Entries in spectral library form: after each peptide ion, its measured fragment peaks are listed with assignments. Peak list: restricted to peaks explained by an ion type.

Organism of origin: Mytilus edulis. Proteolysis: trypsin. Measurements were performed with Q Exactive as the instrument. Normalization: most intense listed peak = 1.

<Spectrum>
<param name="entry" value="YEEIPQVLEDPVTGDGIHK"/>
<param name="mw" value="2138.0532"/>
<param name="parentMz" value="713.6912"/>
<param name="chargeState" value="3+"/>
<mzs>147.112 265.117 266.161 284.171 293.112 312.153 325.186 339.201 358.160 372.175 422.155 438.270 454.280 507.247 535.238 567.310 626.326 682.339 709.357 727.372 760.353 802.914 826.442 859.425 905.482 906.468 923.492 1038.524 1149.568 1167.552 1280.640 1379.700</mzs>
<intensities>0.13 0.74 0.12 0.31 0.91 0.05 0.61 0.05 0.06 0.05 0.76 0.15 0.31 0.14 0.13 0.06 0.21 0.40 0.05 0.57 0.14 0.16 0.20 0.15 0.17 0.06 1.00 0.32 0.11 0.20 0.31 0.23</intensities>
<annotation>"y(1)" "a(2)" "y(2)-H2O" "y(2)" "b(2)" "int. DPV" "int. PQV" "int. IPQ" "int. LED" "int. EEI" "b(3)" "int. IPQV" "y(4)" "a(4)" "b(4)" "int. PQVLE" "y(6)" "int. PQVLED" "y(7)-H2O" "y(7)" "b(6)" "y(15)++" "y(8)" "b(7)" "y(9)-H2O" "y(9)-NH3" "y(9)" "y(10)" "y(11)-H2O" "y(11)" "y(12)" "y(13)"</annotation>
</Spectrum>
ID confidence: 0.99

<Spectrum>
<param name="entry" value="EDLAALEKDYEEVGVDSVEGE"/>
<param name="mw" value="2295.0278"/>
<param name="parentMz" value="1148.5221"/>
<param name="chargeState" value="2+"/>
<mzs>159.112 185.128 187.071 187.107 201.122 203.066 205.081 227.066 229.117 245.076 256.164 259.090 272.123 284.123 286.138 300.154 302.133 316.112 316.147 334.123 340.149 358.160 359.155 371.190 373.172 385.208 411.186 415.181 429.197 431.178 433.192 472.240 482.223 486.254 500.233 520.223 536.234 585.320 595.310 613.318 703.817 704.321 724.342 742.355 773.334 791.338 890.405 967.469 985.476 1259.584 1277.582 1388.609 1389.610 1406.624 1487.690 1505.699 1506.695 1562.724 1563.723</mzs>
<intensities>0.26 0.12 0.11 0.29 0.29 0.34 0.26 0.12 0.69 0.64 0.37 0.12 0.32 0.84 0.24 0.25 0.35 0.64 0.17 0.62 0.44 0.77 0.42 0.66 0.11 0.13 0.65 0.11 0.62 0.41 0.11 0.28 0.87 0.24 1.00 0.12 0.12 0.13 0.36 0.60 0.42 0.48 0.12 0.43 0.21 0.25 0.24 0.34 0.60 0.12 0.82 0.14 0.22 0.83 0.14 0.59 0.76 0.38 0.52</intensities>
<annotation>"int. SV-CO" "int. LA" "y(2)-H2O" "int. SV" "int. DL-CO" "int. DS" "y(2)" "b(2)-H2O" "int. DL" "b(2)" "int. LAA" "int. EE" "int. GVD" "int. VDS-H2O" "int. EVG" "int. DLA" "int. VDS" "y(3)-H2O" "int. SVE" "y(3)" "b(3)-H2O" "b(3)" "int. GVDS" "int. DLAA" "int. EKD" "int. AALE" "b(4)-H2O" "y(4)-H2O" "b(4)" "int. DSVE" "y(4)" "a(5)" "b(5)-H2O" "int. LEKD" "b(5)" "y(5)" "int. EKDY" "a(6)" "b(6)-H2O" "b(6)" "b(12)++" "b(12)++ iso1" "b(7)-H2O" "b(7)" "y(8)-H2O" "y(8)" "y(9)" "b(9)-H2O" "b(9)" "b(11)-H2O" "b(11)" "b(12)-H2O" "b(12)-NH3" "b(12)" "b(13)-H2O" "b(13)" "b(13) iso1" "b(14)" "b(14) iso1"</annotation>
</Spectrum>
ID confidence: 0.99

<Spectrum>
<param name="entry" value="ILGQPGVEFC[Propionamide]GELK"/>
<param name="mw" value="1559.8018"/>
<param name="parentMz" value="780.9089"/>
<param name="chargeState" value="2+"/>
<mzs>120.080 129.102 130.086 147.112 155.081 157.096 169.060 171.112 186.087 187.070 199.180 201.123 227.175 229.118 254.148 260.196 284.197 299.170 361.116 383.192 384.262 412.252 446.259 508.184 530.260 575.284 575.784 620.307 630.303 767.373 878.402 896.417 995.481 1052.500 1131.557 1132.540 1149.557 1334.639 1335.639</mzs>
<intensities>0.05 0.11 0.05 0.08 0.08 0.01 0.02 0.05 0.11 0.02 0.55 0.02 0.48 0.01 0.10 0.08 0.09 0.14 0.06 0.11 0.02 0.06 0.08 0.01 0.06 0.13 0.16 0.14 0.02 0.17 0.04 0.18 0.07 0.14 0.03 0.03 1.00 0.13 0.13</intensities>
<annotation>"immonium F" "y(1)-H2O" "y(1)-NH3" "y(1)" "int. PG" "int. GV" "int. GE-H2O" "int. LG" "int. GQ" "int. GE" "a(2)" "int. VE-CO" "b(2)" "int. VE" "int. PGV" "y(2)" "b(3)" "int. LGQ" "int. C[Propionamide]GE" "int. PGVE" "a(4)" "b(4)" "y(4)" "int. EFC[Propionamide]G" "int. PGVEF" "y(10)++" "y(10)++ iso1" "y(5)" "y(11)-H2O++" "y(6)" "y(7)-H2O" "y(7)" "y(8)" "y(9)" "y(10)-H2O" "y(10)-NH3" "y(10)" "y(12)" "y(12) iso1"</annotation>
</Spectrum>
ID confidence: 0.90